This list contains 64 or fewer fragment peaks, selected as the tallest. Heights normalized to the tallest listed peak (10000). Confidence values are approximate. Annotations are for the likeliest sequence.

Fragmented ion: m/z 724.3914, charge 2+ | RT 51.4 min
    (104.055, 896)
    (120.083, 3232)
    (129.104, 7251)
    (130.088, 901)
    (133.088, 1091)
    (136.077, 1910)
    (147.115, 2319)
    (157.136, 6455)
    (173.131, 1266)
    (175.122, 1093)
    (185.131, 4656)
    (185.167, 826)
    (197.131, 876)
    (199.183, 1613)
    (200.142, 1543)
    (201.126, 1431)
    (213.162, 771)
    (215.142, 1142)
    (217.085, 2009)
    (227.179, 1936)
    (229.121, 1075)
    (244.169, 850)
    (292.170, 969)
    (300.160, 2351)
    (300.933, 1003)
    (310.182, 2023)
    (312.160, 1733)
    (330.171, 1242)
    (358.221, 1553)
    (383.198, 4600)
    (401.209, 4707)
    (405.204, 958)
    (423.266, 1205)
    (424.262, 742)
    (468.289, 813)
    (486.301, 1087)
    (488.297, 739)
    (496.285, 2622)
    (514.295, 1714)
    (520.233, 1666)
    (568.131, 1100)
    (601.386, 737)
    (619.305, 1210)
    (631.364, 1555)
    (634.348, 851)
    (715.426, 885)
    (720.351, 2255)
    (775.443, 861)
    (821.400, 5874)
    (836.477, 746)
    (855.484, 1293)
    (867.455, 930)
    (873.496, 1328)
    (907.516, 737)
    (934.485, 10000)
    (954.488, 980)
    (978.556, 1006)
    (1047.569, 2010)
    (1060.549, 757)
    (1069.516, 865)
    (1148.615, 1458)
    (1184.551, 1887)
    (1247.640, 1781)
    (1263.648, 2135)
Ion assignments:
- 129.104: y1-18
- 130.088: y1-17
- 147.115: y1
- 157.136: a2
- 173.131: int(TV-28)
- 185.131: b2
- 197.131: int(TI-18)
- 199.183: int(II-28)
- 201.126: int(TV)
- 215.142: int(TI)
- 217.085: int(DT)
- 227.179: int(II)
- 229.121: int(LD)
- 300.160: b3
- 312.160: int(LDT-18)
- 330.171: int(LDT)
- 383.198: b4-18
- 401.209: b4
- 405.204: y3
- 486.301: a5
- 496.285: b5-18
- 514.295: b5
- 520.233: y4
- 619.305: y5
- 720.351: y6
- 821.400: y7
- 934.485: y8
- 1047.569: y9
- 1148.615: y10
- 1263.648: y11
Top hit: ALDTIITTVDEEK [99%]
PTMs: none
Elemental formula: C62H106N14O25
Share of listed intensity explained: 67%
From protein: Hydroxymethylglutaryl-CoA synthase (mvaS, A0A1D2L756)
Residues the ladder does not order: A1-L2
Further peaks fit a co-eluting peptide: KYPVLNASIDDSSDEIIYK [z=3] - b2 292.170, y2 310.182, y3 423.266, b4 488.297, b6 715.426, y7 867.455, b8 873.496, y8 954.488, y9 1069.516, y10 1184.551

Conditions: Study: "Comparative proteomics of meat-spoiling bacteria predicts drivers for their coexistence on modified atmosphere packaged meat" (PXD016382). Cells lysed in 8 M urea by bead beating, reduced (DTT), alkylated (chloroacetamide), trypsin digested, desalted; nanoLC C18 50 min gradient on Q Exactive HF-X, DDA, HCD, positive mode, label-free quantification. Experimental condition: material: bacterial cells; medium: meat simulation medium; time: exponential growth phase. Digested with trypsin. Data were collected with HCD fragmentation on Q Exactive HF-X.